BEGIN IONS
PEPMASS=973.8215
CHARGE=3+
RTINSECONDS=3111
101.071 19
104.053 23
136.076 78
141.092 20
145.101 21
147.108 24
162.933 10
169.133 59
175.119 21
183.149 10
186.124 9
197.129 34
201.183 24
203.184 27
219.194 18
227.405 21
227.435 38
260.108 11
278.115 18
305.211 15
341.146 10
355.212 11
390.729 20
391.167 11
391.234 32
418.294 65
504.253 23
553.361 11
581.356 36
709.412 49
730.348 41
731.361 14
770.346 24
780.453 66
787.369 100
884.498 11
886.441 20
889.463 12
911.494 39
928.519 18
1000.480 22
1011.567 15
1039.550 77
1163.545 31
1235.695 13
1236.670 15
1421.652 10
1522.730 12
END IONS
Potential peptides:
- [+304.2054]-LYQAMQPVYTSGIYNVGPENQSR, confident
PTMs: an iTRAQ 8-plex tag on the N-terminus
Elemental formula: C122[13C]7H199N34[15N]O40S
Intensity explained: 69%
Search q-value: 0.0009
Source protein: Tensin 3 (TNS3, A0A452GB96)
Organism: Capra hircus
Measured neutral mass: 2918.443 Da
Order taken from the database: P7-V8, Y9-I13, P18-E19, N20-S22
Ion assignments:
- 101.07: imm Q
- 104.05: imm M
- 136.08: imm Y
- 169.13: int(PV-CO)
- 175.12: y1
- 197.13: int(PV)
- 260.11: int(MQ)
- 278.12: int(YN)
- 305.21: cleaved tag
- 341.15: int(PEN)
- 418.29: b1
- 504.25: y4
- 553.36: a2
- 581.36: b2
- 709.41: b3
- 730.35: y6
- 770.35: y7-NH3
- 780.45: b4
- 787.37: y7
- 886.44: y8
- 911.49: b5
- 1000.48: y9
- 1039.55: b6
- 1163.55: y10
- 1235.70: b8

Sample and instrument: organism=Capra hircus. Sample details: strain: Anhui white goat; material: ovary; itraq mix: prepubertal and pubertal ovaries. Digested with trypsin. The experiment used Q Exactive HF as its mass spectrometer.